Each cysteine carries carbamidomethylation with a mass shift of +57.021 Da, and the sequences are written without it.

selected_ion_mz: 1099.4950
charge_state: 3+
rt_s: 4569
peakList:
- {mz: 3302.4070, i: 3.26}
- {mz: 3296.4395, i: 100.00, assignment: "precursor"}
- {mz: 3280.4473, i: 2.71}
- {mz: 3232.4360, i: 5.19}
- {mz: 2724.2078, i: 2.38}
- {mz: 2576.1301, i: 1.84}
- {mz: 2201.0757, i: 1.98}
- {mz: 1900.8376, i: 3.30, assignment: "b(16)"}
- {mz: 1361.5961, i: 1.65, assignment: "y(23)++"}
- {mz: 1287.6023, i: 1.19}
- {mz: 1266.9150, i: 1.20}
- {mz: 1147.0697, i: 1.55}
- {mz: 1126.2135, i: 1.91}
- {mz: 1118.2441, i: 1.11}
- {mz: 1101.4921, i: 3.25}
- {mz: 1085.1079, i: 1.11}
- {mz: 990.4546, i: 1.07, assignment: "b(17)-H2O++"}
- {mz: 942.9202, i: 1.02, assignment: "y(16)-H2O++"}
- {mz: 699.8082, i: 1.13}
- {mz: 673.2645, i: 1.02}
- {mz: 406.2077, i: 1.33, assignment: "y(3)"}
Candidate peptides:
  DVM[+15.9949]NVFPHISHTVMM[+15.9949]EPDSMGQFEVVCK 25%
  DVM[+15.9949]NVFPHISHTVM[+15.9949]MEPDSMGQFEVVCK 20%
  DVM[+15.9949]NVFPHISHTVMMEPDSM[+15.9949]GQFEVVCK 10%
Too few site-determining ions to place the modification firmly.
Precursor neutral mass: 3295.463 Da

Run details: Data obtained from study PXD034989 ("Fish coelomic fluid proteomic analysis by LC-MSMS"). Protease: trypsin. The mass spectrometer was timsTOF Pro.